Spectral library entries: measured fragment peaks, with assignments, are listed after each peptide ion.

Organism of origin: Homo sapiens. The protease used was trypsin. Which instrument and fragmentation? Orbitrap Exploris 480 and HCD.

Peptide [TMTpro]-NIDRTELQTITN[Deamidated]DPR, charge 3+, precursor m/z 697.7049
112.087/13 Imm-R-17;
115.086/12;
140.081/20;
158.092/16 y1-17;
171.076/12;
175.118/164 y1;
230.169/23;
254.160/26 y2-18;
255.144/64 y2-17;
272.171/999 y2;
305.213/20 cleaved tag;
332.108/22 int. TN[Deamidated]D;
339.708/12;
376.250/25;
419.256/12 b1;
451.318/32;
517.282/19 b6(2+);
565.361/13;
586.386/32;
637.853/34 b8(2+);
647.366/22 b3;
649.345/20;
665.865/83;
674.380/11;
678.409/20;
679.370/17 b9-18(2+);
688.377/54 b9(2+);
699.471/13;
735.914/13 b10-18(2+);
744.919/29 b10(2+);
786.440/22 b4-17;
795.442/29 b11(2+);
852.955/31 b12(2+);
901.463/16 b13-18(2+);
901.962/20 b13-17(2+);
910.468/134 b13(2+);
1016.532/18 b6-17;
1129.621/10 b7-17;
1170.584/16;
1173.576/27;
1234.569/19;
1237.580/12;
1238.585/14;
1239.586/16;
1375.746/13 b9;
1549.790/11;
1550.785/13;
1658.797/15;
1659.798/30;
1662.807/26;
1663.810/35;
1664.811/41;
1665.813/48
Est. probability: 0.98

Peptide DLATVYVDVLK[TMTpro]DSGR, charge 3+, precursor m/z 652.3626
113.071/16;
120.081/61;
136.075/136 Imm-Y;
141.102/15;
145.097/18 int. AT-28;
155.081/34 int. AT-18;
156.102/37;
157.133/16;
158.092/24 y1-17;
173.092/41 int. AT;
173.128/103;
175.119/65 y1;
183.112/77;
184.097/16;
201.115/26;
201.117/16;
201.123/999 a2;
201.131/24;
203.183/17;
226.155/43;
229.118/489 b2;
230.169/17;
232.140/31 y2;
233.180/43;
235.144/93 int. VY-28;
254.150/70;
263.139/34 int. VY;
268.148/15;
298.139/18;
300.155/104 b3;
302.145/15 y3-17;
305.214/92 cleaved tag;
314.170/17 int. VDV;
319.172/674 y3;
323.224/87;
365.182/16;
373.208/14 a4;
378.165/55 int. YVD;
383.192/186 b4-18;
388.192/22;
388.288/30;
390.304/15;
401.202/53 b4;
405.315/20;
407.529/15;
416.187/24 y4-18;
417.171/21 y4-17;
418.297/33;
422.238/15;
433.753/40 y5(2+);
434.198/137 y4;
440.282/27;
451.318/73;
454.265/23;
477.234/15 int. VYVD;
482.260/66 b5-18;
490.295/58 y6(2+);
539.830/178 y7(2+);
548.335/24 int. K[TMTpro]D;
597.343/75 y8(2+);
646.877/168 y9(2+);
681.355/25;
719.402/16 y10-18(2+);
727.907/31;
728.408/455 y10(2+);
760.488/31 int. DVLK[TMTpro];
777.942/88 y11(2+);
815.957/19;
819.454/15 y12-18(2+);
828.467/98 y12(2+);
854.978/18 y13-18(2+);
863.983/95 y13(2+);
875.515/24;
897.521/29;
917.514/26;
918.514/40;
974.582/29;
979.581/44 y6;
1032.546/18;
1033.539/34;
1040.640/15;
1078.655/23 y7;
1086.832/14;
1132.610/47;
1137.646/72;
1193.676/58 y8;
1229.626/15;
1236.715/27;
1292.745/26 y9;
1293.775/16;
1294.677/52;
1295.674/157;
1337.755/25;
1393.740/23;
1394.740/46;
1455.802/15 y10;
1494.796/19;
1495.791/81;
1565.838/18;
1566.821/64
Est. probability: 0.99

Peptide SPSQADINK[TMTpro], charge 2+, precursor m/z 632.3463
138.055/61;
139.086/22;
147.076/30;
155.081/26;
157.097/638 a2;
167.081/43 b2-18;
169.133/30;
172.108/28 int. QA-28;
175.118/55;
179.169/24;
181.060/38;
183.076/23;
184.108/22;
185.092/467 b2;
197.128/46;
198.087/41 int. SQ-18;
199.071/35;
200.102/59 int. QA;
201.123/37;
202.118/42;
204.086/26;
216.097/220 int. SQ;
224.103/42;
230.169/51;
232.177/50;
233.180/82;
236.102/45;
254.113/204 b3-18;
269.124/27 int. SQA-18;
270.108/45;
271.139/72;
272.124/131 b3;
287.134/59 int. SQA;
289.150/171;
295.139/115 int. PSQ-18;
297.119/39;
298.102/38;
305.214/188 cleaved tag;
313.150/144 int. PSQ;
315.129/64 int. QAD;
354.176/24;
355.161/20;
364.161/44;
365.145/37;
367.124/27;
372.186/30 a4;
382.171/133 b4-18;
383.155/42 b4-17;
383.191/44;
384.151/28;
384.186/75 int. PSQA;
385.135/45;
388.287/174;
400.182/172 b4;
402.161/72 int. SQAD;
426.197/31;
436.181/47;
443.224/41 a5;
451.319/445 y1;
453.208/61 b5-18;
454.192/31 b5-17;
471.218/94 b5;
481.203/23;
482.187/30;
487.782/44 y6-18(2+);
499.213/106 int. PSQAD;
547.351/22 y2-18;
548.335/93 y2-17;
551.206/31;
561.308/29;
562.315/32;
564.359/22;
565.361/999 y2;
568.233/38 b6-18;
569.216/28 b6-17;
576.330/48;
586.245/170 b6;
588.829/33 y8(2+);
602.849/19;
604.351/26;
605.356/27;
606.266/20;
614.410/48;
671.334/33 a7;
678.445/416 y3;
699.330/21 b7;
735.310/27;
776.444/47 y4-17;
793.472/569 y4;
818.344/21;
846.500/26 y5-18;
847.483/48 y5-17;
864.508/533 y5;
884.430/20;
975.539/76 y6-17;
992.566/52 y6;
1044.566/21;
1062.573/34 y7-17;
1079.600/165 y7;
1104.547/25
Est. probability: 0.99

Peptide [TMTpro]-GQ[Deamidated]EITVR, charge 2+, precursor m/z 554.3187
110.071/62;
112.087/50 Imm-R-17;
113.071/16;
115.086/90;
116.070/42;
136.075/41;
142.097/25;
155.081/26;
157.108/25 y1-18;
158.092/89 y1-17;
159.076/18;
171.076/23;
171.112/19;
172.071/15;
173.128/47;
175.119/493 y1;
187.071/20;
197.128/20;
201.123/62;
215.139/21;
226.082/17;
226.118/15;
230.170/85;
232.176/20;
233.179/25;
236.102/17;
244.092/24;
257.077/45;
257.160/52 y2-17;
259.092/15;
274.187/56 y2;
285.155/16;
288.203/57;
301.114/33;
305.214/77 cleaved tag;
316.114/17;
323.224/57;
326.170/15;
328.113/18;
358.208/35 y3-17;
362.235/27 b1;
369.176/24;
375.234/34 y3;
385.135/23;
388.287/23;
408.725/17;
413.276/16;
414.278/28;
417.728/27;
428.178/16;
433.272/16;
441.269/62;
442.273/75;
451.319/128;
475.318/16;
488.318/143 y4;
491.277/74 b2;
511.256/15;
532.305/20;
550.290/16;
562.351/26;
576.280/23;
580.361/74;
586.293/18;
592.325/29 a3;
617.361/95 y5;
620.320/248 b3;
657.332/17;
693.446/49;
705.410/35 a4;
733.404/154 b4;
741.350/27;
746.395/23;
790.426/26;
803.426/32;
816.441/103 b5-18;
820.432/31;
834.450/129 b5;
860.446/41;
876.459/21;
878.468/91;
906.481/41;
908.487/31;
915.509/15 b6-18;
924.449/55;
929.468/33;
930.469/73;
932.484/50;
933.479/145;
946.495/137;
947.496/253;
948.496/344;
950.507/999;
952.511/765;
952.595/17;
977.494/37;
978.501/77;
980.505/52;
982.511/23;
1021.501/20
Est. probability: 0.99

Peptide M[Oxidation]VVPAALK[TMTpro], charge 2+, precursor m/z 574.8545
110.071/73;
110.096/23;
115.086/17;
116.070/11;
120.081/32;
136.075/41;
138.091/12;
141.102/142 int. PA-28;
148.042/25;
153.102/11;
155.081/15;
155.118/181;
169.097/171 int. PA;
169.133/22 int. VP-28;
175.119/42;
179.170/14;
181.133/10;
183.112/147 b2-64;
197.128/12 int. VP;
208.144/15;
219.106/16;
219.116/765 a2;
230.170/91;
232.177/14;
233.180/44;
240.134/200 int. PAA;
247.111/780 b2;
254.149/139;
254.186/47;
264.170/92;
265.093/30;
268.165/23 int. VPA;
272.171/12;
280.165/11;
282.167/14;
282.181/372 b3-64;
288.202/14;
300.173/11;
305.213/81 cleaved tag;
314.685/16;
318.184/46 a3;
322.240/11;
323.225/40;
325.223/28;
328.168/58 b3-18;
339.203/12 int. VPAA;
344.199/13;
346.179/656 b3;
353.218/33 int. PAAL;
376.252/16;
388.287/52;
402.268/91 y5(2+);
418.298/15;
434.293/12 y1-17;
440.283/13;
450.315/11;
451.292/17;
451.319/528 y1;
451.803/16 y6(2+);
461.304/13;
475.318/16;
499.322/25;
504.309/13;
541.292/20;
548.372/38;
563.399/10;
564.403/340 y2;
571.358/15;
604.361/14;
617.434/12 y3-18;
634.436/14;
635.404/11;
635.440/353 y3;
643.393/10;
648.411/12;
706.477/209 y4;
716.462/14;
733.414/12;
785.517/20;
802.527/10;
803.529/999 y5;
902.599/47 y6
Est. probability: 0.99